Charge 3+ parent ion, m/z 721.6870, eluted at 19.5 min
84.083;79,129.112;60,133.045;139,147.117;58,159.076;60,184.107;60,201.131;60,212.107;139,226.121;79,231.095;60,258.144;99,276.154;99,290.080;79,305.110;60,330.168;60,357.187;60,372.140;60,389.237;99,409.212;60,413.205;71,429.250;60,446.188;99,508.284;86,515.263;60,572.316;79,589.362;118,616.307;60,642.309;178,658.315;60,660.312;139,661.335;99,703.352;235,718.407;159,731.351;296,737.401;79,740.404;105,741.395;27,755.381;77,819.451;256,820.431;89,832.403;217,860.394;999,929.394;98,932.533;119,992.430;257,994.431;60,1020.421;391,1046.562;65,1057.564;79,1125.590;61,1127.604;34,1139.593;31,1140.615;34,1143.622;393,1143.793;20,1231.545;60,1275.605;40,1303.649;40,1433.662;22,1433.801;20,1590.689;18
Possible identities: {"RC(+57.02)ELTAEC(+57.02)PNLTESLLEK": 0.99}
PTMs: carbamidomethylation on C2 and carbamidomethylation on C8; Mass error: +2.0 ppm; Bond coverage: 13 of 17; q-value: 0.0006; Protein: Beta-crystallin B3 (CRYBB3, P19141); Organism: Bos taurus; Measured neutral mass: 2162.039 Da; Residues the ladder does not order: R1-C2, L4-T5, S14-L15, E17-K18
Fragment assignments: [(129.112, "a1"), (159.076, "b2++"), (258.144, "y2-H2O"), (276.154, "y2"), (290.080, "internal C(+57.02)E"), (330.168, "internal ESL"), (389.237, "y3"), (446.188, "b3"), (572.316, "y10++"), (589.362, "y5"), (616.307, "y16+++"), (642.309, "b5-H2O"), (660.312, "b5"), (703.352, "a6"), (718.407, "y6"), (731.351, "b6"), (819.451, "y7"), (832.403, "a7"), (860.394, "b7"), (932.533, "y8"), (992.430, "a8"), (1020.421, "b8"), (1046.562, "y9"), (1143.622, "y10"), (1303.649, "y11")]

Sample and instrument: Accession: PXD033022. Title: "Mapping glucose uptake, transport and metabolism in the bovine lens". The analysed material came from Bos taurus. Proteins were proteolysed with trypsin. Tandem mass spectra were obtained on TripleTOF 5600.